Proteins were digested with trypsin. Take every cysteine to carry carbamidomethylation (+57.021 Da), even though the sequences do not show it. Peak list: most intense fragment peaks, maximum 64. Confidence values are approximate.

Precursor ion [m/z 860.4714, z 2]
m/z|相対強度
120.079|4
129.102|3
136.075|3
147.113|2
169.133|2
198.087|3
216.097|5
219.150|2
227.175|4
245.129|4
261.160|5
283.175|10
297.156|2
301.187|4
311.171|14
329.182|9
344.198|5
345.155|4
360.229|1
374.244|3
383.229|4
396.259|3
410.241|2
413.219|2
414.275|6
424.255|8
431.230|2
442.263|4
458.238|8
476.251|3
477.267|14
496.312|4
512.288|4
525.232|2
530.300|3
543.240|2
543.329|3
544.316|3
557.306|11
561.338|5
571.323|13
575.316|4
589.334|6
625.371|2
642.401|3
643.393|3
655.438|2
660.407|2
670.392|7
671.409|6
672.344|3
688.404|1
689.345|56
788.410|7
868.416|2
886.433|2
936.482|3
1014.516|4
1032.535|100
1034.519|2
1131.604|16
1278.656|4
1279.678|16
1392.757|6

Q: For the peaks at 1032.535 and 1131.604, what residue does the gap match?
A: Delta = 99.069; match: valine (V) (residue mass 99.068).

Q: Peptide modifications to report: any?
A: Yes, the peptide has deamidation on N12.

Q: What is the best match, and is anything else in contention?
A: GGTILFVPFVPN[Deamidated]SGSVK
Conf.: 98%
Next best: none found

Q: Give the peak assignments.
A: 147.113 (y1), 477.267 (y5), 689.345 (y7), 788.410 (y8), 1032.535 (y10), 1131.604 (y11), 216.097 (b3), 329.182 (b4), 442.263 (b5), 589.334 (b6), 688.404 (b7), 129.102 (y1-H2O), 1014.516 (y10-H2O), 198.087 (b3-H2O), 311.171 (b4-H2O), 424.255 (b5-H2O), 571.323 (b6-H2O), 670.392 (b7-H2O), 301.187 (a4), 561.338 (a6), 660.407 (a7), 227.175 (int. IL), 245.129 (int. PF), 261.160 (int. LF), 344.198 (int. FVP), 360.229 (int. LFV), 374.244 (int. ILF), 543.240 (int. PN[Deamidated]SGSV), 120.079 (imm F)